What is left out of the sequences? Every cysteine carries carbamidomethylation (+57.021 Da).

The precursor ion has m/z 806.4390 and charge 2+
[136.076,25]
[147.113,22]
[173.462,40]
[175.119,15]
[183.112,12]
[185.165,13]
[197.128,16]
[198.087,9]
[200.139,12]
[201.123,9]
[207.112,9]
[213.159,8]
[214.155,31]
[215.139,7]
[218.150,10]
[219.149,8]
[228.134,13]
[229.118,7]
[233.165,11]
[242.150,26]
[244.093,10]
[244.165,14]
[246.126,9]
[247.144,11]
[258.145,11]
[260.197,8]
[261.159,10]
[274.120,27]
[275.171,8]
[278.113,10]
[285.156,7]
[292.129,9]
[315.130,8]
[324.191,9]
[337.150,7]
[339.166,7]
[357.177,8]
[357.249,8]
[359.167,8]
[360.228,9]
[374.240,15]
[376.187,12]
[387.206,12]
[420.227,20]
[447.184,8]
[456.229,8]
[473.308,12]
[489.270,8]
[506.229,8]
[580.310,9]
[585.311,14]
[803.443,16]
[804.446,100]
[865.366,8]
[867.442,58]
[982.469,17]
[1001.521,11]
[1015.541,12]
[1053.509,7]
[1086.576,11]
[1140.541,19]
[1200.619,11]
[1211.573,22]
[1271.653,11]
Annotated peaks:
147.11 → y1
275.17 → y2
374.24 → y3
473.31 → y4
1015.54 → y10
1086.58 → y11
1200.62 → y12
1271.65 → y13
242.15 → b2
258.15 → y2-NH3
324.19 → b3-NH3
580.31 → b6-NH3
214.16 → a2
228.13 → int(GAV)
285.16 → int(VAN)
357.18 → int(EGAV)
ID: QIVANAGEEGAVVVQK [almost certain]
Molecular formula: C69H118N20O24 | Matched intensity: 23% | Backbone bonds with an ion: 9 of 15 | Stretches of unproven order: Q1-I2, G7-V12

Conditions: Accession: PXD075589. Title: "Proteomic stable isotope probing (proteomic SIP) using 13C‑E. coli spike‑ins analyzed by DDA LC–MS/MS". Enzyme used for proteolysis: trypsin. The measurements used Orbitrap Fusion as the mass spectrometer and HCD for fragmentation.